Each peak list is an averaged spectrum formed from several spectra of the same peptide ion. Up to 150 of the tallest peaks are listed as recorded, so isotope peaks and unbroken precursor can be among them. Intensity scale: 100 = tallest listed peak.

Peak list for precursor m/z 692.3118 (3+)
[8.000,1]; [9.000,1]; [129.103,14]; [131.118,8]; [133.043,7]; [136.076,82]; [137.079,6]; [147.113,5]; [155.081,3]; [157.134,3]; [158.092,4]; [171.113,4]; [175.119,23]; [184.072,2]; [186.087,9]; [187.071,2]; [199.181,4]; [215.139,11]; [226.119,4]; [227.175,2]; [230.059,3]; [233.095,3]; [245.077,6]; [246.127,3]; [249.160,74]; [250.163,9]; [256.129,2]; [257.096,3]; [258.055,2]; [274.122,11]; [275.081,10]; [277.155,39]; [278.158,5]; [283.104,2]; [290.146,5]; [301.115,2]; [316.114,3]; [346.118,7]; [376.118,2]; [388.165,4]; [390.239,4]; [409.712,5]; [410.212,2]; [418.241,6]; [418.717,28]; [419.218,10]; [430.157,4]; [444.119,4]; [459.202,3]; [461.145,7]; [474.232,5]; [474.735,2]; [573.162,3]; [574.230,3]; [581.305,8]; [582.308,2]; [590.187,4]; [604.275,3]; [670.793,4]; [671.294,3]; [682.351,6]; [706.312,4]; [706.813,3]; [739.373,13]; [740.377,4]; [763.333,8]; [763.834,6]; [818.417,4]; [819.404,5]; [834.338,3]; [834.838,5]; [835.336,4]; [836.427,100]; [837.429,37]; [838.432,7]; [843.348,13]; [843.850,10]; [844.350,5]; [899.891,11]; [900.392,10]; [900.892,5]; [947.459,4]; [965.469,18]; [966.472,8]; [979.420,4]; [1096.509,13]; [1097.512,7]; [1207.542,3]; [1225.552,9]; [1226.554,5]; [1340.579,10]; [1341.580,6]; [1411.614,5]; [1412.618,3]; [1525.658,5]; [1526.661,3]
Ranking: {"YLLC(+57.02)NADEMEPGTYKDR": "99%"}
Modified residues: carbamidomethylation on C4 | Theoretical neutral mass: 2073.9136 Da | Share of listed intensity explained: 91% | Bonds covered: 15 of 16 | From protein: NADH-quinone oxidoreductase subunit F (nuoF, P31979)
Assigned peaks: y1 = 175.12, y2 = 290.15, y3 = 418.24, y4 = 581.31, y5 = 682.35, y6 = 739.37, y7 = 836.43, y7(2+) = 418.72, y8 = 965.47, y9 = 1096.51, y10 = 1225.55, y11 = 1340.58, y11(2+) = 670.79, y12 = 1411.61, y12(2+) = 706.31, y13 = 1525.66, y13(2+) = 763.33, y14(2+) = 843.35, y15(2+) = 899.89, b2 = 277.16, b3 = 390.24, b8 = 979.42, y1-NH3 = 158.09, y7-H2O = 818.42, y7-NH3 = 819.40, y7-H2O(2+) = 409.71, y8-H2O = 947.46, y8-H2O(2+) = 474.23, y10-H2O = 1207.54, y10-H2O(2+) = 604.28, y14-H2O(2+) = 834.34, y14-NH3(2+) = 834.84, a2 = 249.16, int. PG = 155.08, int. NA = 186.09, int. AD = 187.07, int. LL-CO = 199.18, int. LL = 227.18, int. DE = 245.08, int. LC(+57.02)-CO = 246.13, int. PGT = 256.13, int. LC(+57.02) = 274.12, int. C(+57.02)N = 275.08, int. NAD = 301.12, int. ADE = 316.11, int. C(+57.02)NA = 346.12, int. DEM = 376.12, int. LC(+57.02)N = 388.17, int. NADE = 430.16, int. LC(+57.02)NA = 459.20, int. C(+57.02)NAD = 461.15, C(cam) immonium = 133.04, Y immonium = 136.08, Y immonium isotope = 137.08, a2 isotope = 250.16, b2 isotope = 278.16, y7-H2O(2+) isotope = 410.21, y7(2+) isotope = 419.22, y8-H2O(2+) isotope = 474.74, y4 isotope = 582.31, y11(2+) isotope = 671.29, y12(2+) isotope = 706.81, y6 isotope = 740.38, y13(2+) isotope = 763.83, y14-NH3(2+) isotope = 835.34, y7 isotope = 837.43, y7 2nd isotope = 838.43, y14(2+) isotope = 843.85, y14(2+) 2nd isotope = 844.35, y15(2+) isotope = 900.39, y15(2+) 2nd isotope = 900.89, y8 isotope = 966.47, y9 isotope = 1097.51, y10 isotope = 1226.55, y11 isotope = 1341.58, y12 isotope = 1412.62, y13 isotope = 1526.66

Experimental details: organism=Escherichia coli. Fragmentation = HCD.